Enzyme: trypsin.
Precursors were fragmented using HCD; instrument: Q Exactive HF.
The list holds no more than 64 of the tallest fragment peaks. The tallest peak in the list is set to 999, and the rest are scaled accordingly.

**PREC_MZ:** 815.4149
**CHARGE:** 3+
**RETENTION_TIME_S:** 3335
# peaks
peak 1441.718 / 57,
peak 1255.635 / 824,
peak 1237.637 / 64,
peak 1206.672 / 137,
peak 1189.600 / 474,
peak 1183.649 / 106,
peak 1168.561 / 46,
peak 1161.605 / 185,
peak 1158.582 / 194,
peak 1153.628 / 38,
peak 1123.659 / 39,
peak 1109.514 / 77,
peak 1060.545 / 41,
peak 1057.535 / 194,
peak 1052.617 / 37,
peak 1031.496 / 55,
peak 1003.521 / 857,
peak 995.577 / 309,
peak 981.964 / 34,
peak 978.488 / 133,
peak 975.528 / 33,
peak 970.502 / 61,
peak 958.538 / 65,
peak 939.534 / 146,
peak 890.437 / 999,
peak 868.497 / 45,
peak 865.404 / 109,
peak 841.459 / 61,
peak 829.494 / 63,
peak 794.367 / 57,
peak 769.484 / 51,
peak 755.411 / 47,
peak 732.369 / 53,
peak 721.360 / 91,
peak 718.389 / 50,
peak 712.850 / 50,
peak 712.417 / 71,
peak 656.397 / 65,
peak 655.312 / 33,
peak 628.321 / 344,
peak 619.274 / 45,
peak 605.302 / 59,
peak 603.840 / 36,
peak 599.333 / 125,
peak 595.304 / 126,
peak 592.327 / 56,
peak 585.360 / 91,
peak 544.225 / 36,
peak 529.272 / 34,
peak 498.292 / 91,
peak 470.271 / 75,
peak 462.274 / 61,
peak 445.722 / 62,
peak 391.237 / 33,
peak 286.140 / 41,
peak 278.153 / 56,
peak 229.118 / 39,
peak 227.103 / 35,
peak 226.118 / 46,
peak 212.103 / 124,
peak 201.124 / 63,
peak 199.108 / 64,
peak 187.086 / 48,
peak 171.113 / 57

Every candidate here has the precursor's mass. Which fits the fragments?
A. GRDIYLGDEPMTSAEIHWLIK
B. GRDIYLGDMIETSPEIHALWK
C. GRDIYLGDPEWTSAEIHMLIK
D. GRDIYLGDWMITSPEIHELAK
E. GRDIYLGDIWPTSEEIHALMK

E.

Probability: 99%
What each peak is: 171.11 = int LG; 199.11 = int PT; 201.12 = int DI-28; 229.12 = int DI; 278.15 = y_2; 286.14 = int LGD; 391.24 = y_3; 445.72 = b_8(2+); 462.27 = y_4; 529.27 = y_9(2+); 544.23 = int PTSEE; 595.30 = b_10(2+); 599.33 = y_5; 605.30 = b_5; 628.32 = y_11(2+); 712.42 = y_6; 712.85 = y_12-17(2+); 718.39 = b_6; 721.36 = y_12(2+); 841.46 = y_7; 890.44 = b_8; 970.50 = y_8; 975.53 = a_9; 1003.52 = b_9; 1057.54 = y_9; 1158.58 = y_10; 1161.61 = a_10; 1189.60 = b_10; 1255.64 = y_11; 1441.72 = y_12
Probably co-isolated: MADKPLVLALANPNPEIAPELVK, 3+, precursor 815.13. Ions: 585.36 = y_5; 656.40 = y_6; 755.41 = b_7; 769.48 = y_7; 868.50 = b_8; 939.53 = b_9; 995.58 = y_9; 1052.62 = b_10; 1123.66 = b_11; 1206.67 = y_11